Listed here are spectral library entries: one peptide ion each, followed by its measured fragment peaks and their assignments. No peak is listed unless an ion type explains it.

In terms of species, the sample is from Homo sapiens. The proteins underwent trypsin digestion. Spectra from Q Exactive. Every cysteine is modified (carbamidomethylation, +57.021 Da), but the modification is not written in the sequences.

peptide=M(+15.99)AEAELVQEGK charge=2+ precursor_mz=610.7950
147.112 15 y1
155.081 12 b2-64
191.084 63 a2
204.134 27 y2
219.079 62 b2
284.123 24 b3-64
333.175 23 y3
348.119 44 b3
443.221 11 y4-18
444.207 30 y4-17
461.234 44 y4
560.302 59 y5
673.388 37 y6
802.422 44 y7
873.466 100 y8
1002.508 45 y9
1073.549 16 y10
Reliability: near certain